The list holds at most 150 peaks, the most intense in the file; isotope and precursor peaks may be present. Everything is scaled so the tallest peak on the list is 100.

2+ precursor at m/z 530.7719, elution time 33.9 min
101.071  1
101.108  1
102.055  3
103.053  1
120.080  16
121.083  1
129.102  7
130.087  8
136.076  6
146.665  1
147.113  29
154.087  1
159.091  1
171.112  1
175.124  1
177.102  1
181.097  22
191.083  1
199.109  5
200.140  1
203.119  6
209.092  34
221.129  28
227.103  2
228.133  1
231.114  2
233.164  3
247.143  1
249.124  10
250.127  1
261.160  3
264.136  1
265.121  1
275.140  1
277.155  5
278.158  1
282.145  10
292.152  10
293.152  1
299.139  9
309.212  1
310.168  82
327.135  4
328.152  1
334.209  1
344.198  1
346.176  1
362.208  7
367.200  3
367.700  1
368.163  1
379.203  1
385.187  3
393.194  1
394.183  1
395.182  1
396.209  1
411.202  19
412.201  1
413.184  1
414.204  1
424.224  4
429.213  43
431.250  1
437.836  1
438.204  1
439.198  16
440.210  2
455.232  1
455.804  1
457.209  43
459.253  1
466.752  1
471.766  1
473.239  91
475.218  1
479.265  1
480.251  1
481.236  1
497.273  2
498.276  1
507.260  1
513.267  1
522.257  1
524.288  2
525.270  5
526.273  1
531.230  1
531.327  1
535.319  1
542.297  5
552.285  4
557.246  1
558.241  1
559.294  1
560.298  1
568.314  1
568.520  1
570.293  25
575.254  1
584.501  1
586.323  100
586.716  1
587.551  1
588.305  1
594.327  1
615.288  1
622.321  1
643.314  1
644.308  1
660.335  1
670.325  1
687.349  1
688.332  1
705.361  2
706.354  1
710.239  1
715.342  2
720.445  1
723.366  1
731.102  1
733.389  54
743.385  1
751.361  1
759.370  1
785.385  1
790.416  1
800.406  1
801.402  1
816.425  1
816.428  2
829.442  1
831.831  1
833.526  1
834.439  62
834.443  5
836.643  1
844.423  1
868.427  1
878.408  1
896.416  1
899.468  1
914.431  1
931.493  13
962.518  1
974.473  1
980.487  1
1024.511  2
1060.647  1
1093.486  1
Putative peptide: EPTFLYYK
Estimated probability: 99%
Mods: none
Calculated monoisotopic mass: 1059.5277 Da
Error: +1.5 ppm
Cleavages seen: 7 of 7
Protein: Vitellogenin-1 (A0A1Z5LIL2)
Protein's organism: Ornithodoros moubata
Neutral mass: 1059.529 Da
Matched peaks:
147.113  y1
473.239  y3
586.323  y4
733.389  y5
367.200  y5++
834.439  y6
931.493  y7
227.103  b2
328.152  b3
475.218  b4
588.305  b5
751.361  b6
914.431  b7
129.102  y1-H2O
130.087  y1-NH3
455.232  y3-H2O
568.314  y4-H2O
816.428  y6-H2O
209.092  b2-H2O
457.209  b4-H2O
570.293  b5-H2O
896.416  b7-H2O
102.055  a1
199.109  a2
522.257  p-NH3++
221.129  internal-TF-CO
231.114  internal-TF-H2O
233.164  internal-FL-CO
249.124  internal-TF
261.160  internal-FL
277.155  internal-LY
299.139  internal-YY-CO
327.135  internal-YY
344.198  internal-TFL-H2O
346.176  internal-PTF
362.208  internal-TFL
424.224  internal-FLY
525.270  internal-TFLY
622.321  internal-PTFLY
785.385  internal-PTFLYY
101.108  K immonium
120.080  F immonium
136.076  Y immonium
121.083  F immonium iso1
250.127  internal-TF iso1
278.158  internal-LY iso1
367.700  y5++ iso1
526.273  internal-TFLY iso1

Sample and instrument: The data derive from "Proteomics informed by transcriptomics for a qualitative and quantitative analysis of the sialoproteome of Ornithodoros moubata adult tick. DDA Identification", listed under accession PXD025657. The specimen is from Ornithodoros moubata. Saliva pooled per sample, in-solution trypsin digestion after DTT reduction and iodoacetamide alkylation; nanoLC C18 gradient 7-40% ACN over 45 min; TripleTOF 6600+ in DDA positive mode. Sample details: material: saliva; time: adult. Digestion was done with trypsin. Instrument | TripleTOF 6600.